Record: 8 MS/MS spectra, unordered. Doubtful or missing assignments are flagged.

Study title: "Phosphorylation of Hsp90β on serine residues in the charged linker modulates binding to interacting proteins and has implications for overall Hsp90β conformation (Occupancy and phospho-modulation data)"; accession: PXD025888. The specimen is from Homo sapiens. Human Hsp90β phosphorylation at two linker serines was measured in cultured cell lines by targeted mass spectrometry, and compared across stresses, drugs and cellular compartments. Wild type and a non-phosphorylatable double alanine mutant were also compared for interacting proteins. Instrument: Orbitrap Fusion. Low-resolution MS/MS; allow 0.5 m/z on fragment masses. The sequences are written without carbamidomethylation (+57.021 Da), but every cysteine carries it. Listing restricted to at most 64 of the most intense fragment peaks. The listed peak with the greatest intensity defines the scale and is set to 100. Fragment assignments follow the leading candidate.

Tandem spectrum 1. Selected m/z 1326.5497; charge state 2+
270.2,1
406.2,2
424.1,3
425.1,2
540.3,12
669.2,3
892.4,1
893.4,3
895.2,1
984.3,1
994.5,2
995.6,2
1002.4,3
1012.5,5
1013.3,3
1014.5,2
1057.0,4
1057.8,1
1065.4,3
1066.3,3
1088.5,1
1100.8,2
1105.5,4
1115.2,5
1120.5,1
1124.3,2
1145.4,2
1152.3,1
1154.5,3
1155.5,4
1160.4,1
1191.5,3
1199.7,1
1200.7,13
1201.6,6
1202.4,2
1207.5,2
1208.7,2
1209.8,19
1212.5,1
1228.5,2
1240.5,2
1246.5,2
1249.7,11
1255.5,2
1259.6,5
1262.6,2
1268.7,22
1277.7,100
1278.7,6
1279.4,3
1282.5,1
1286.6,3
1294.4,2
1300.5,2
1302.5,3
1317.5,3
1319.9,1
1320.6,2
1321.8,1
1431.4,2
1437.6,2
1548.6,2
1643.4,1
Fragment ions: y4 = 424.1, y9 = 893.4, b4 = 540.3, b5 +E = 669.2, b22++ = 1249.7, b10-H3PO4 = 1259.6, b22-H3PO4++ = 1200.7, precursor-H3PO4++ = 1277.7, precursor-H2O++ = 1317.5
Proposed sequence: R[+10.0083]EEDEPEER[+10.0083]S[+79.9663]GDETPGSEVPGDK[+8.0142]
Certainty: more likely than not
Competing matches: R[+10.0083]EEDEPEER[+10.0083]SGDET[+79.9663]PGSEVPGDK[+8.0142] [less likely]
These differ only in where the modification sits.

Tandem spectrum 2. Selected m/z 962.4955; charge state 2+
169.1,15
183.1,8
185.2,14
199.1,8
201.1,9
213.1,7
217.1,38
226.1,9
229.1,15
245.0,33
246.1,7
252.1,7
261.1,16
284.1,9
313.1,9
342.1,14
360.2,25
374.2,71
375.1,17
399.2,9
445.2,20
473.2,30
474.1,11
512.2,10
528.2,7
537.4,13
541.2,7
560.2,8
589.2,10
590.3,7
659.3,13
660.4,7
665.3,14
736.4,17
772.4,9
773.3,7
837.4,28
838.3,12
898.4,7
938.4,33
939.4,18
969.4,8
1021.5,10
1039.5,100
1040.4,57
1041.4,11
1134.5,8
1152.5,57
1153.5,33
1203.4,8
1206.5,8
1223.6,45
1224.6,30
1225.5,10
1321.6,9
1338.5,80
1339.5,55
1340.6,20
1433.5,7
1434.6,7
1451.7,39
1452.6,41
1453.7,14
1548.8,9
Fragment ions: y1 +R[+10.0083] = 185.2, y2 +Q = 313.1, y4 +SH = 537.4, y5 +Q = 665.3, y6 +A = 736.4, y7 +T = 837.4, y8 +T = 938.4, y9 +T = 1039.5, y10 +I = 1152.5, y11 +A = 1223.6, y12 +D = 1338.5, y13 +I = 1451.7, b2 +IM = 245.0, b3 +E = 374.2, b4 +V = 473.2, b7 +IDA = 772.4, y9-H2O = 1021.5, y10-H2O = 1134.5, y11-NH3 = 1206.5, y12-NH3 = 1321.6, y13-NH3 = 1434.6, b9-NH3 = 969.4, a2 = 217.1, a4 = 445.2, b3 M+1 = 375.1, b4 M+1 = 474.1, y7 M+1 = 838.3, y8 M+1 = 939.4, y9 M+1 = 1040.4, y10 M+1 = 1153.5, y11 M+1 = 1224.6, y12 M+1 = 1339.5, y13 M+1 = 1452.6
Proposed sequence: IMEVIDAITTTAQSHQR[+10.0083]
Certainty: almost certain

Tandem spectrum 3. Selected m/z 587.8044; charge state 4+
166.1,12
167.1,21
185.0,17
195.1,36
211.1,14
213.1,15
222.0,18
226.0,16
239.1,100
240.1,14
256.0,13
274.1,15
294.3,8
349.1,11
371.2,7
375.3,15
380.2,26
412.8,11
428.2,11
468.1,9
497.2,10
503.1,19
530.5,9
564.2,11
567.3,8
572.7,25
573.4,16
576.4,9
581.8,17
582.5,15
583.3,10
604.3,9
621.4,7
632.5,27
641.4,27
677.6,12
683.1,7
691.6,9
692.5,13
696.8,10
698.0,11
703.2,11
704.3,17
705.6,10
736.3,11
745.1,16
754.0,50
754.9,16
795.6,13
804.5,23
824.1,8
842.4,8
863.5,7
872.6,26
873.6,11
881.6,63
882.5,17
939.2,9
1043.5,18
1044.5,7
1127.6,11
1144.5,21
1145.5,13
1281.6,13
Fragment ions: y3 +PQK[+8.0142] = 380.2, y6 +PPE = 703.2, y9 +SSR[+10.0083] = 1043.5, y10 +T = 1144.5, y10++ = 572.7, y11 +H = 1281.6, y11++ = 641.4, y12++ +Q = 705.6, y13++ +P = 754.0, y13+++ = 503.1, y14++ +T = 804.5, y16++ +PG = 881.6, y17++ +D = 939.2, y19+++ +K[+8.0142]P = 704.3, b2 +TH = 239.1, b3 +K[+8.0142] = 375.3, b5++ +PD = 294.3, b7++ +PG = 371.2, b8 +T = 842.4, y10-NH3 = 1127.6, y11-H2O++ = 632.5, y14-H2O++ = 795.6, y15-H2O++ = 824.1, a2 = 211.1, y9 M+1 = 1044.5, y10 M+1 = 1145.5
Proposed sequence: THK[+8.0142]PDPGTPQHTSSR[+10.0083]PPEPQK[+8.0142]
Certainty: almost certain

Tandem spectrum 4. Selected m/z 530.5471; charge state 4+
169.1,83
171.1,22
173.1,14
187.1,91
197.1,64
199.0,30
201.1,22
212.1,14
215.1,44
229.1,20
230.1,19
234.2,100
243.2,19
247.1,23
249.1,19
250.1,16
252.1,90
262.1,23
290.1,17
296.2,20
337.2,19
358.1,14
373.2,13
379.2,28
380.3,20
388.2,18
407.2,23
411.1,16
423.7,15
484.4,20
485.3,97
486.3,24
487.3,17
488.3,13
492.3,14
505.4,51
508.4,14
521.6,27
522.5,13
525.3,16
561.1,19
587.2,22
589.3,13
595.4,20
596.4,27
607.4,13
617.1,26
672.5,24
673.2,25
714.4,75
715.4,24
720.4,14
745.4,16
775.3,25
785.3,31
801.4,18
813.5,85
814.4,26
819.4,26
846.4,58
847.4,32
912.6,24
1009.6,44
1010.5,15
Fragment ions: y2 +PK[+8.0142] = 252.1, y3 +K[+8.0142] = 388.2, y4 +P = 485.3, y4++ = 243.2, y6 +TQ = 714.4, y7 +V = 813.5, y7++ = 407.2, y8 +V = 912.6, y9 +P = 1009.6, y9++ = 505.4, b3 +IK[+8.0142]E = 379.2, b4 +L = 492.3, b6 +NN = 720.4, y2-H2O = 234.2, y5-NH3 = 596.4, b5-NH3 = 589.3, y5-H2O or b10-H2O++ = 595.4, y4 M+1 = 486.3, y6 M+1 = 715.4, y9 M+1 = 1010.5
Proposed sequence: IK[+8.0142]ELNNTCEPVVTQPK[+8.0142]PK[+8.0142]
Certainty: almost certain

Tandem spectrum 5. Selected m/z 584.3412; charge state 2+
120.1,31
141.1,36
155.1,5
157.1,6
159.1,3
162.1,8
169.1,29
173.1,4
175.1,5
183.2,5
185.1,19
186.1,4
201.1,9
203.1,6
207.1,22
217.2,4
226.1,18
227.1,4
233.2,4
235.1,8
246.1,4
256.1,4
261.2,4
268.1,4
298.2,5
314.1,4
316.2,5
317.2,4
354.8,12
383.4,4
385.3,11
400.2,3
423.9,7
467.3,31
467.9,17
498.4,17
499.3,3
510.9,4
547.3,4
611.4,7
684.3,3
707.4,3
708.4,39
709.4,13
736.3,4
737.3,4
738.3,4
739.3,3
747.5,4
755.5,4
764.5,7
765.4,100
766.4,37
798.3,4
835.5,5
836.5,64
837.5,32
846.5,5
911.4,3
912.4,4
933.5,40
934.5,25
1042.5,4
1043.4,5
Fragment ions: y1 +R[+10.0083] = 185.1, y2 +I = 298.2, y3 +S = 385.3, y4 +L = 498.4, y5 +I = 611.4, y6 +P = 708.4, y6++ = 354.8, y7 +G = 765.4, y8 +A = 836.5, y9 +P = 933.5, y9++ = 467.3, y10++ +S = 510.9, b2 +FS = 235.1, y7-H2O = 747.5, b2-H2O = 217.2, b3-H2O = 314.1, a2 = 207.1, y4 M+1 = 499.3, y6 M+1 = 709.4, y7 M+1 = 766.4, y8 M+1 = 837.5, y9 M+1 = 934.5
Proposed sequence: FSPAGPILSIR[+10.0083]
Certainty: almost certain

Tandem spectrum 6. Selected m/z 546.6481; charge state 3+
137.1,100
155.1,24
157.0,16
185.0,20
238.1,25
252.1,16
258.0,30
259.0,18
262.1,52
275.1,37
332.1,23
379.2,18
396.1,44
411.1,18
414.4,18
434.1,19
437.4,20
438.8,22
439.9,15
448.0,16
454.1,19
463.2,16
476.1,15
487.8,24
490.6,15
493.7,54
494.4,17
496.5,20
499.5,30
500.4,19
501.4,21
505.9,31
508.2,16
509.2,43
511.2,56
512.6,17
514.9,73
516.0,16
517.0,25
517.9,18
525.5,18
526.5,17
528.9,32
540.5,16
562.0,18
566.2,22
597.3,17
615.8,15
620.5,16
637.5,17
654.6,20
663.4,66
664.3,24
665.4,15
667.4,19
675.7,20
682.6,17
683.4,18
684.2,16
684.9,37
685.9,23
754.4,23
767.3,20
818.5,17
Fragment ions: y1 +K[+8.0142] = 155.1, y3 +QI = 396.1, y4 +L = 509.2, y5 +G = 566.2, y6 +P = 663.4, b3 +K[+8.0142]HH = 411.1, y1-H2O = 137.1, y6 M+1 = 664.3
Proposed sequence: K[+8.0142]HHNAENK[+8.0142]PGLQIK[+8.0142]
Certainty: almost certain

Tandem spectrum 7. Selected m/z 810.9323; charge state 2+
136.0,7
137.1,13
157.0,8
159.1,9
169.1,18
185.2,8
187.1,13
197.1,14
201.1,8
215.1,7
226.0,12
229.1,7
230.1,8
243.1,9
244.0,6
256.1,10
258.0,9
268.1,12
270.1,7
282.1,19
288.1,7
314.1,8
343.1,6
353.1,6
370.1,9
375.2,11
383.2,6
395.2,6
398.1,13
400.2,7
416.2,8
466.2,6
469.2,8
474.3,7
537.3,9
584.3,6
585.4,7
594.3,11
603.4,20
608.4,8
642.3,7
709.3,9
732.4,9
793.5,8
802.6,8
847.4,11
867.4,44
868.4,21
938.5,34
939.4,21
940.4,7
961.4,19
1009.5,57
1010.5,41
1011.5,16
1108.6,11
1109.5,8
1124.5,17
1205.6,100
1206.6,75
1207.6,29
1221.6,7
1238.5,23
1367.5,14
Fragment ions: y1 +R[+10.0083] = 185.2, y2 +P = 282.1, y3 +I = 395.2, y4 +A = 466.2, y5 +A = 537.3, y6 +A = 608.4, y7 +T = 709.3, y9 +GT = 867.4, y10 +A = 938.5, y11 +A = 1009.5, y12 +V = 1108.6, y13 +P = 1205.6, y13++ = 603.4, b2 +GE = 187.1, b3 +A = 258.0, b5 +GT = 416.2, b2-H2O = 169.1, b5-H2O = 398.1, a2 = 159.1, a3 = 230.1, a7 = 584.3, b7-H2O or y13-H2O++ = 594.3, y9 M+1 = 868.4, y10 M+1 = 939.4, y11 M+1 = 1010.5, y12 M+1 = 1109.5, y13 M+1 = 1206.6
Proposed sequence: GEAGTPVAAGTTAAAIPR[+10.0083]
Certainty: almost certain

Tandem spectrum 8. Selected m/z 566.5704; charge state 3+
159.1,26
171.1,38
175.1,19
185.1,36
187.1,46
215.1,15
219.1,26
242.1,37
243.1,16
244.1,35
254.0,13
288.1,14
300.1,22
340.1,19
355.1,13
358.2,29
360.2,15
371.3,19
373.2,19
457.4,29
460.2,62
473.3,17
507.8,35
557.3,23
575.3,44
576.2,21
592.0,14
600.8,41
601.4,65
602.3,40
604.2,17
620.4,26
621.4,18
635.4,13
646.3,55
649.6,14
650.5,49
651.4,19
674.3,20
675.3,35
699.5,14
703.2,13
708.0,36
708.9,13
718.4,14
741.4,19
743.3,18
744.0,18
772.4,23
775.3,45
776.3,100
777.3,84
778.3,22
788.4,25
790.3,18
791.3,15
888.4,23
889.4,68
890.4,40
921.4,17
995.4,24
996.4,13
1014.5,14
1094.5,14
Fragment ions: y1 +R[+10.0083] = 185.1, y3 +TS = 373.2, y3++ = 187.1, y4 +S = 460.2, y5 +D = 575.3, y5++ = 288.1, y6 +A = 646.3, y9 +SMM = 995.4, y10 +V = 1094.5, b5 = 604.2, b6 +V = 703.2, b7 +S = 790.3, b8 +M = 921.4, b7-H2O = 772.4, a2 = 219.1, y9 M+1 = 996.4
Proposed sequence: DMGYHVSMMADSTSR[+10.0083]
Certainty: almost certain